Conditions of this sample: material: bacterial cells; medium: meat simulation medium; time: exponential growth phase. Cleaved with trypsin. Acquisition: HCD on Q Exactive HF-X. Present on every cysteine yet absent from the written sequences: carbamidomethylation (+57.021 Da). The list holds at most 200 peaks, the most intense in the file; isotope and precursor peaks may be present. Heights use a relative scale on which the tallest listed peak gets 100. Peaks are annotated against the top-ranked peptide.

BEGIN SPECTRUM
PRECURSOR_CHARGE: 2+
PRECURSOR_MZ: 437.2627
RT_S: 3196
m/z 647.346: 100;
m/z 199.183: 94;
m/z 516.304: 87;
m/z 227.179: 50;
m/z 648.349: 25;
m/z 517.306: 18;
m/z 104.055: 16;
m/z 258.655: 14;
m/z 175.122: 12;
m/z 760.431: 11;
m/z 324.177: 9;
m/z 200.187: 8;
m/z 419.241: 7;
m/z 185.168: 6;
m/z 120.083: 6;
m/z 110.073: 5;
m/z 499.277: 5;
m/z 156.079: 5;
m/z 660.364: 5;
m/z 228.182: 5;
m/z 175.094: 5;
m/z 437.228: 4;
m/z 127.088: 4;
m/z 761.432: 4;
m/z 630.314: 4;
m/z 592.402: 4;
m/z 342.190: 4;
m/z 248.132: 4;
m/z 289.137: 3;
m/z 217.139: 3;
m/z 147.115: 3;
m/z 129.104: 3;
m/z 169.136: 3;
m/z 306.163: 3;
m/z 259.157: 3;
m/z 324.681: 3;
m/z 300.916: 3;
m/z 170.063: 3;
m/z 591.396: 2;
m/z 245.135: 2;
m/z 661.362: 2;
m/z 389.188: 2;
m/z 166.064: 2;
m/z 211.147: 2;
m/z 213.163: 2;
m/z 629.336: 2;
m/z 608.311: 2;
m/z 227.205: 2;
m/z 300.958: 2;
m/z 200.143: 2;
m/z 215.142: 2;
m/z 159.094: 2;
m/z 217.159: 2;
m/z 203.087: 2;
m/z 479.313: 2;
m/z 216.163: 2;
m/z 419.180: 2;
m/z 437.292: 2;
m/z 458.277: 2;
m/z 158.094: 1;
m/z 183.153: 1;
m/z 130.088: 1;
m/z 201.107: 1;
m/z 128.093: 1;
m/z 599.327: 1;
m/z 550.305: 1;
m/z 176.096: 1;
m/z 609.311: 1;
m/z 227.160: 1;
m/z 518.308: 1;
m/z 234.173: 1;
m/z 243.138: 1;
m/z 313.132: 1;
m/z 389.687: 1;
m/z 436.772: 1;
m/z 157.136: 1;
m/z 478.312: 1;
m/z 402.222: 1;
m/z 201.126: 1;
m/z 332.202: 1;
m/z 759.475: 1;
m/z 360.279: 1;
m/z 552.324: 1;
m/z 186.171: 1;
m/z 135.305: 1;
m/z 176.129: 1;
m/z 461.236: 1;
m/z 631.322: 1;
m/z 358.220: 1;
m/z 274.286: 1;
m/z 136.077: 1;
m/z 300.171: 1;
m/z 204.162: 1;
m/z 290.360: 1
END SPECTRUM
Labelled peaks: y1 +R 175.122 | y2 +M 306.163 | y4 +PL 516.304 | y4++ 258.655 | y5 +M 647.346 | y5++ 324.177 | y6 +I 760.431 | b2 +LI 227.179 | b3 +M 358.220 | y1-NH3 158.094 | y2-NH3 289.137 | y3-NH3 402.222 | y4-NH3 499.277 | y5-NH3 630.314 | a2 199.183 | internal PL-CO 183.153 | internal PL 211.147 | internal IM-CO 217.139 | internal IM 245.135 | internal IMP 342.190 | Imm-M 104.055 | a2 iso1 200.187 | b2 iso1 228.182 | y4++ iso1 259.157 | y5++ iso1 324.681 | y4 iso1 517.306 | y4 iso2 518.308 | y5-NH3 iso1 631.322 | y5 iso1 648.349 | y6 iso1 761.432
Top candidate: LIMPLMR, probability 99%
Chemical formula: C39H72N10O8S2; Calculated monoisotopic mass: 872.4976 Da; Precursor error: +15.1 ppm; Matched intensity: 78%; Backbone bonds with an ion: 5 of 6; Protein: ABC transporter ATP-binding protein (BTBSAS_160006, A0A1D2L2S1); Protein positions: 266-272; Taxon: Brochothrix thermosphacta; Peptide ends: one end was not made by the enzyme